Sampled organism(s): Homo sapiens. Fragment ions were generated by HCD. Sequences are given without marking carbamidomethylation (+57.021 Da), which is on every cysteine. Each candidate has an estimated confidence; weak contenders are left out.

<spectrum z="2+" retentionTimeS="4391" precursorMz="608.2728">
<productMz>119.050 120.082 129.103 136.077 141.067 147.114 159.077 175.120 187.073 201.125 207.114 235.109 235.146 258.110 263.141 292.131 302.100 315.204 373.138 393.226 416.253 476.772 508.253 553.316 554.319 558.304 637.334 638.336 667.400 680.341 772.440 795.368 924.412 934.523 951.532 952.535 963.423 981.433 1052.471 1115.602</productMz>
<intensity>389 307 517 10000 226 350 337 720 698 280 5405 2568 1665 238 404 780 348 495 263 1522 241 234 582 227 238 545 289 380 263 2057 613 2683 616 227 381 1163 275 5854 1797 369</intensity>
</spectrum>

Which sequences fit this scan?
YAGEDATDAFR
Est. probability: 99%
Other possibilities: n/a

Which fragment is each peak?
136.08 = imm Y, 981.43 = y9+, 207.11 = a2+, 795.37 = y7+, 235.11 = b2+, 680.34 = y6+, 1052.47 = y10+, 393.23 = y3+, 292.13 = b3+, 175.12 = y1+, 187.07 = int GE, 924.41 = y8+, 508.25 = y4+, 302.10 = int GED, 159.08 = int GE-CO, 120.08 = imm F, 963.42 = y9-H2O+, 373.14 = int AGED, 258.11 = int AGE
Further peaks fit a co-eluting peptide: VYGDIIHTPAK, 2+, precursor 607.34. Ions: 147.11 = y1+, 263.14 = b2+, 315.20 = y3+, 416.25 = y4+, 553.32 = y5+, 951.53 = y9+